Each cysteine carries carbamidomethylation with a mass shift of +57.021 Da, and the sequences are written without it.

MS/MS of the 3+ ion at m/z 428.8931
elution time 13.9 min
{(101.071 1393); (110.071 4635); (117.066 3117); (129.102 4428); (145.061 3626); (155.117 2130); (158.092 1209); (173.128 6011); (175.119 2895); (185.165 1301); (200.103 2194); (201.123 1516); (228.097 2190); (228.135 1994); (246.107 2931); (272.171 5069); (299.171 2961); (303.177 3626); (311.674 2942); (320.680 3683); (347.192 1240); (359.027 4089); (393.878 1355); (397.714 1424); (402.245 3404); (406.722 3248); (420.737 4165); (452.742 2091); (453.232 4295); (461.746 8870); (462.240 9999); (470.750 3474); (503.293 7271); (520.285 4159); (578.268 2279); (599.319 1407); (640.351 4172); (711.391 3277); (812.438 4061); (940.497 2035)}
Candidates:
1. SGTVQTAHTVAGR	99%
Modifications: none; Precursor mass error: -0.6 ppm; Share of listed intensity explained: 73%; Bonds covered: 11 of 12; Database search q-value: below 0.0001
Ions assigned: 175.12 y1; 303.18 y3; 402.25 y4; 503.29 y5; 640.35 y6; 320.68 y6 2+; 711.39 y7; 812.44 y8; 406.72 y8 2+; 940.50 y9; 470.75 y9 2+; 520.29 y10 2+; 599.32 y12 2+; 145.06 b2; 246.11 b3; 158.09 y1-NH3; 311.67 y6-H2O 2+; 347.19 y7-H2O 2+; 397.71 y8-H2O 2+; 461.75 y9-H2O 2+; 462.24 y9-NH3 2+; 228.10 b3-H2O; 117.07 a2; 173.13 int. TV-CO; 201.12 int. TV; 228.14 int. VQ; 101.07 imm(Q); 110.07 imm(H)

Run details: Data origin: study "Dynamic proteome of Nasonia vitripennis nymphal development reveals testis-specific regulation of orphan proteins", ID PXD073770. Organism(s): Nasonia vitripennis. The peptides result from digestion with trypsin. The measurements were made on Q Exactive HF.